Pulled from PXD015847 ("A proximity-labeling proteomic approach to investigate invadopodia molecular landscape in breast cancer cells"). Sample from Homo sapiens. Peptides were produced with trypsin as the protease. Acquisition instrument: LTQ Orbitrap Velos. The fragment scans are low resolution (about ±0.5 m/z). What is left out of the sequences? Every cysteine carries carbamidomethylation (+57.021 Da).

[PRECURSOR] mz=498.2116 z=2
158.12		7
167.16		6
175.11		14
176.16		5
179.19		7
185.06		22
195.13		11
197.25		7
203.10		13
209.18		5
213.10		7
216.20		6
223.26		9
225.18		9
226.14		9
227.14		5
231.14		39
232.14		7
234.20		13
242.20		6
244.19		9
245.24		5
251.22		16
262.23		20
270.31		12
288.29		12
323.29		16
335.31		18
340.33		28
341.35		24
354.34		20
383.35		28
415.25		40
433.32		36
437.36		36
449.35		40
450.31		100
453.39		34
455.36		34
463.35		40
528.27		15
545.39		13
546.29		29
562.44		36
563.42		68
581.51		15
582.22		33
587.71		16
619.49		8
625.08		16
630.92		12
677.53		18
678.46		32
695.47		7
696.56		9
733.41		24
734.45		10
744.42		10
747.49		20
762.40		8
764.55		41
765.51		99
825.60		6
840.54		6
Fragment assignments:
234.20 y2
335.31 y3
450.31 y4
563.42 y5
678.46 y6
765.51 y7
383.35 y7^2
231.14 b2
433.32 b4
546.29 b5
762.40 b7
216.20 y2-H2O
545.39 y5-H2O
747.49 y7-H2O
213.10 b2-H2O
415.25 b4-H2O
528.27 b5-H2O
744.42 b7-H2O
203.10 a2
Peptide candidates:
1. DDSDIN[Deamidated]TSK (confidence 99%)
Molecular formula: C38H62N10O21
Mass error: -0.5 ppm
Cleavages seen: 6 of 8
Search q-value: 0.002
Protein: SH3 and PX domain-containing protein 2A (SH3PXD2A, Q5TCZ1)
Location: 228-236
Taxon: Homo sapiens
Residues the ladder does not order: S8-K9